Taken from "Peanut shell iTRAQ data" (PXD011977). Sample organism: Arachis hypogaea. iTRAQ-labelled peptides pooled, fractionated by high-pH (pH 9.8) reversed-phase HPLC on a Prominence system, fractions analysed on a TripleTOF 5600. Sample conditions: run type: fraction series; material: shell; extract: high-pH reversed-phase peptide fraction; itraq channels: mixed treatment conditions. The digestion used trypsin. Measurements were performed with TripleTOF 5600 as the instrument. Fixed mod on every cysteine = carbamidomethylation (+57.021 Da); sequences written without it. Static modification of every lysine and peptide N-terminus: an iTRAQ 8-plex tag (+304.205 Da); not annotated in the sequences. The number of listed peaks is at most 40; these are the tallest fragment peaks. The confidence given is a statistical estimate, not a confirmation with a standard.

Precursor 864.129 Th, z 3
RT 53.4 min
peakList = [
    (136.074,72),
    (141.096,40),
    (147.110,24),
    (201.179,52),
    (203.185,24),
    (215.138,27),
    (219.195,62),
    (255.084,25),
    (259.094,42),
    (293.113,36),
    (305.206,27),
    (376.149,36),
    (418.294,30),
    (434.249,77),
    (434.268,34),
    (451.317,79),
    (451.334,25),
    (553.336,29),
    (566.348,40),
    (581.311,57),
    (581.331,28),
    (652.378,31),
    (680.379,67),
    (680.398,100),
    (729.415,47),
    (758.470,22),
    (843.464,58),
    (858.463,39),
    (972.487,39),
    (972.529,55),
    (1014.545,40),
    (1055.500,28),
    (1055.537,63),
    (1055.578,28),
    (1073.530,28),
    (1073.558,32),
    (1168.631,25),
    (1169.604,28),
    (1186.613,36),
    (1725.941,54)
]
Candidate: EFVYETLLNYGVEYDK (confidence 0.99)
Monoisotopic mass: 2589.3464 Da; Cleavages seen: 12 of 15; Measured neutral mass: 2589.365 Da
Peaks accounted for: Imm-Y 136.074, internal-TL 215.138, internal-YE 293.113, b1 434.249, y1 451.317, a2 553.336, y2 566.348, b2 581.331, b3 680.398, y3 729.415, b4 843.464, y4 858.463, b5 972.487, y6 1014.545, b6-H2O 1055.537, b6 1073.558, b7-H2O 1168.631, b7 1186.613